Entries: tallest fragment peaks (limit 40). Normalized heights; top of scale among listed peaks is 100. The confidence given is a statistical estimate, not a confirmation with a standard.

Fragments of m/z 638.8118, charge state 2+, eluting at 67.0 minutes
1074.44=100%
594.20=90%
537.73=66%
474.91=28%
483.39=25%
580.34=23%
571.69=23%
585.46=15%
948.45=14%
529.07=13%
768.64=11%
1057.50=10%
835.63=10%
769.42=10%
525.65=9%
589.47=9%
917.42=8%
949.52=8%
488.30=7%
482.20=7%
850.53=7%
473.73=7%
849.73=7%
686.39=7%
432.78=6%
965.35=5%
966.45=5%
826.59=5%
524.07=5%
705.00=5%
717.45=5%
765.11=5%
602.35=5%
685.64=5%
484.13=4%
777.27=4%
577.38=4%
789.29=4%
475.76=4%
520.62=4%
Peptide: LVFQNDDNQIA [99%]
PTMs: none; Calculated monoisotopic mass: 1275.6095 Da; Precursor mass error: -0.4 ppm; Intensity explained: 26%; Bonds covered: 5 of 10; Observed mass: 1275.609 Da; Order taken from the database: L1-F3, D7-Q9, I10-A11
Fragment matches:
789.29	y7
917.42	y8
488.30	b4
602.35	b5
717.45	b6
1074.44	b9
585.46	b5-NH3
1057.50	b9-NH3

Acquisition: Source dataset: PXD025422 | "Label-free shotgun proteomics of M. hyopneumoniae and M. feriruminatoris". The study covers Mesomycoplasma hyopneumoniae 232 and Mycoplasma feriruminatoris. Washed cell pellets lysed in urea or SDS (FASP) buffer, reduced, alkylated, digested with Lys-C then trypsin, C18 desalted; nanoLC C18 120 min gradient on LTQ-Orbitrap Velos Pro, positive DDA top-20 CID. The sample: strain: 232; material: cells; medium: Hayflick medium without glucose with 0.5% sodium pyruvate; time: 48 h growth. Protein digestion was performed with trypsin. Instrument: LTQ Orbitrap Velos, CID. Fragment masses are of low resolution, good to about 0.5 m/z.